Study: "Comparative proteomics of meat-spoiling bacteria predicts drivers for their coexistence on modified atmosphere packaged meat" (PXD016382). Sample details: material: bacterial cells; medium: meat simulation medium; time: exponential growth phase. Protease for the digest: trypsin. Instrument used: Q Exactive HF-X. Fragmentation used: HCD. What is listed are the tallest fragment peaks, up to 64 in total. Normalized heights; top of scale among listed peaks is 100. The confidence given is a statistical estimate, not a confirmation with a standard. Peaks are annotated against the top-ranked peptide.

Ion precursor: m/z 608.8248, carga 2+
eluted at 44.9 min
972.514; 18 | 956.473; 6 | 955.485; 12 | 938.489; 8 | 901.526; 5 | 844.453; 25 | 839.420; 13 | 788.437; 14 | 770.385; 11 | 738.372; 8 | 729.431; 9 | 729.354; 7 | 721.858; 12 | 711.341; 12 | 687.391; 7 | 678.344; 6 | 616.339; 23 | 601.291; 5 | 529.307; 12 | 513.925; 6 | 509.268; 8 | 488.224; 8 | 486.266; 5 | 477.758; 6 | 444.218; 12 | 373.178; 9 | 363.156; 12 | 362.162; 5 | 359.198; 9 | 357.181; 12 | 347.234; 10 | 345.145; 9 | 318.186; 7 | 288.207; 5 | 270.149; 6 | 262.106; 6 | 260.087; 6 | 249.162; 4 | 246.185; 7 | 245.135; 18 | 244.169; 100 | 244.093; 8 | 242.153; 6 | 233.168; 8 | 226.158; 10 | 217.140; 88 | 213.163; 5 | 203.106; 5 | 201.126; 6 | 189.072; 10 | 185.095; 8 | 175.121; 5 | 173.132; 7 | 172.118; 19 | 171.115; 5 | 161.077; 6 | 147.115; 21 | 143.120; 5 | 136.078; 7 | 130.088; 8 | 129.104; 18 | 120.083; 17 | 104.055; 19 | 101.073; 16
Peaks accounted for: imm Q at 101.073, imm M at 104.055, y1-H2O at 129.104, y1-NH3 at 130.088, int(GI-CO) at 143.120, y1 at 147.115, int(GI) at 171.115, int(LS-CO) at 173.132, int(LS) at 201.126, a2 at 217.140, y2-H2O at 226.158, int(LQ) at 242.153, y2 at 244.169, b2 at 245.135, int(LQD) at 357.181, y3 at 359.198, int(DLSG) at 373.178, int(QDLS) at 444.218, y9-H2O++ at 477.758, b4 at 488.224, y5 at 529.307, y6 at 616.339, y7 at 729.431, y8 at 844.453, y9-NH3 at 955.485, y9 at 972.514
Match: MLQDLSGIDPK
Probability: 99%
Mods: none | Chemical formula: C52H89N13O18S | Theoretical neutral mass: 1215.6169 Da | Bonds covered: 8 of 10 | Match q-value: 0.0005 | Neutral mass: 1215.635 Da | Order taken from the database: M1-L2, G7-I8